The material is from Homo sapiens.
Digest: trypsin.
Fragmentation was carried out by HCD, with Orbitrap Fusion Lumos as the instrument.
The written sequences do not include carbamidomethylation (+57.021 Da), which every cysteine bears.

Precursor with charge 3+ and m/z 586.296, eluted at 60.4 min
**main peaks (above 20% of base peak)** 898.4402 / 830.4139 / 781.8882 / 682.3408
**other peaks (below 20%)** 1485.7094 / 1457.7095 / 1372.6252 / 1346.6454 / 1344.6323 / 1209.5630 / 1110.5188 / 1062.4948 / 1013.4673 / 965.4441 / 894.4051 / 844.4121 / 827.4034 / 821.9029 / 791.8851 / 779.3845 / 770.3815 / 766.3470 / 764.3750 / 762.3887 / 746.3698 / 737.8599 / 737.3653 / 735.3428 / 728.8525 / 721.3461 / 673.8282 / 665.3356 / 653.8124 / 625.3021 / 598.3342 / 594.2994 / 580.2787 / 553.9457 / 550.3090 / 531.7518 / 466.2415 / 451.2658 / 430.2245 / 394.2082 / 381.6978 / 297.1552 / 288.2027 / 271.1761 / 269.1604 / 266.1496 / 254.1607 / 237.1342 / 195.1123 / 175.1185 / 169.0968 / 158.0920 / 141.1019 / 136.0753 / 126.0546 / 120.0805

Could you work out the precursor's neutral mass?
1755.866 Da, calculated as (m/z − 1.00728) × 3.

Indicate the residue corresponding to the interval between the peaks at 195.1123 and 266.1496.
Spacing 71.0373 -> alanine (A), residue mass 71.0371.

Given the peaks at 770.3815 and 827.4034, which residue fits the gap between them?
A difference of 57.0219 is observed; it matches glycine (G), residue mass 57.0215.

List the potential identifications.
PPAQPRPDAGGDFYLR, probability 0.99

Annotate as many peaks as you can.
[(175.1185, "y1"), (288.2027, "y2"), (451.2658, "y3"), (598.3342, "y4"), (770.3815, "y6"), (827.4034, "y7"), (898.4402, "y8"), (1013.4673, "y9"), (1110.5188, "y10"), (682.3408, "y12²⁺"), (746.3698, "y13²⁺"), (781.8882, "y14²⁺"), (830.4139, "y15²⁺"), (553.9457, "y15³⁺"), (195.1123, "b2"), (266.1496, "b3"), (394.2082, "b4"), (430.2245, "b8²⁺"), (580.2787, "b12²⁺"), (653.8124, "b13²⁺"), (735.3428, "b14²⁺"), (791.8851, "b15²⁺"), (158.0920, "y1-NH3"), (271.1761, "y2-NH3"), (625.3021, "y11-NH3²⁺"), (1346.6454, "y12-NH3"), (673.8282, "y12-NH3²⁺"), (737.3653, "y13-H2O²⁺"), (737.8599, "y13-NH3²⁺"), (821.9029, "y15-NH3²⁺"), (141.1019, "internal-PA-CO"), (169.0968, "internal-PA"), (254.1607, "internal-PR"), (297.1552, "internal-PAQ"), (466.2415, "internal-PRPD"), (550.3090, "internal-PAQPR"), (594.2994, "internal-PRPDAG"), (120.0805, "imm(F)"), (136.0753, "imm(Y)")]